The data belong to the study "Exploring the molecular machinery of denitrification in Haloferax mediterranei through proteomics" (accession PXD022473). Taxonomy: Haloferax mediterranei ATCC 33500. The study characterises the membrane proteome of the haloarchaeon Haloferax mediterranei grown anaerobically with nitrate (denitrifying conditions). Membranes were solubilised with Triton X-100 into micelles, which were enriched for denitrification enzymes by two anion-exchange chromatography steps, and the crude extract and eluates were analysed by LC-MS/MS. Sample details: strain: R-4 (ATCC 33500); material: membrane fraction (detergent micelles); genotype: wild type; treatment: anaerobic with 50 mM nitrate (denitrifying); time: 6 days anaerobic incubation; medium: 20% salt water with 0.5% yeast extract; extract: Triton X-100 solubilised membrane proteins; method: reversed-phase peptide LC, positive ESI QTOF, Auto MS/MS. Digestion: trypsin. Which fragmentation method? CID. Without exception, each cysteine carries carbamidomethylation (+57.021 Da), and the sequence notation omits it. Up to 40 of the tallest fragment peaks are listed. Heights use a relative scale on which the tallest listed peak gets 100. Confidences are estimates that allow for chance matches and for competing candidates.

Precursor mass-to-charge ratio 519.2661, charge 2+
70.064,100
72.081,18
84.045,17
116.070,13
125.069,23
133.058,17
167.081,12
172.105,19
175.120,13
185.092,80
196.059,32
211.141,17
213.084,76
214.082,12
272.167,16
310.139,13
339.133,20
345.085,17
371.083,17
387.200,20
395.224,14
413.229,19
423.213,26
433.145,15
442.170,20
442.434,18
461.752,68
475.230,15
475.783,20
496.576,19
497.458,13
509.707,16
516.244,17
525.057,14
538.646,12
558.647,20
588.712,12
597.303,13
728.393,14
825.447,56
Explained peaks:
immonium P 70.064
a2 185.092
b2 213.084
y8²⁺ 461.752
y7 825.447
y3 387.200
y7²⁺ 413.229
immonium V 72.081
y4 516.244
immonium E-H2O 84.045
y2 272.167
y6 728.393
y5-H2O 597.303
b3 310.139
y1 116.070
Sequence: DPPLVEDRP 99%
Modified residues: none
Elemental formula: C45H72N12O16
Theoretical neutral mass: 1036.5189 Da
Mass error: -1.2 ppm
Termini: one end was not made by the enzyme
Stretches of unproven order: L4-V5